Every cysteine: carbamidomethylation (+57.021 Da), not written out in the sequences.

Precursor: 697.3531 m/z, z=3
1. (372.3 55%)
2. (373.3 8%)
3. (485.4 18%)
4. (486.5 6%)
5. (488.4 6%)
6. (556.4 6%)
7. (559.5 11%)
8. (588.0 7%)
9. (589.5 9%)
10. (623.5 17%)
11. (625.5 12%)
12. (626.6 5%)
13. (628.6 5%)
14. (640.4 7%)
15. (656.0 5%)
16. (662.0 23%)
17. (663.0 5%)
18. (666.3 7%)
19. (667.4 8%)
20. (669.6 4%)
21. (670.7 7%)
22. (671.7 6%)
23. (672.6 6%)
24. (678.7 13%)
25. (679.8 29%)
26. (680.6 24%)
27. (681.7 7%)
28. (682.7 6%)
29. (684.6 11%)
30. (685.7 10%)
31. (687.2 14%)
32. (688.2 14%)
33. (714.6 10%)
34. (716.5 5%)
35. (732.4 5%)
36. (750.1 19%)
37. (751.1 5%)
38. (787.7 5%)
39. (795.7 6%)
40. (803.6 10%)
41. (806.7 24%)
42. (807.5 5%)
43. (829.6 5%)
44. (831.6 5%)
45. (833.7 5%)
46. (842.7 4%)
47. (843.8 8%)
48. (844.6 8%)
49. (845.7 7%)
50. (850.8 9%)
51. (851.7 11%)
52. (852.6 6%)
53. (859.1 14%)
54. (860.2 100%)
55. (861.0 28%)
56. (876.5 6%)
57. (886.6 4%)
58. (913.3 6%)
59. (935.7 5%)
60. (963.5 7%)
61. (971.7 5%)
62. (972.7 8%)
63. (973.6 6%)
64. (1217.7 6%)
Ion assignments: none made
Hits: none found

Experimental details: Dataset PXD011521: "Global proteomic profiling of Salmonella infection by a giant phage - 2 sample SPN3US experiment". Digest: trypsin. Tandem mass spectra were obtained on LTQ Orbitrap Velos. Expect fragment mass errors of up to 0.5 m/z.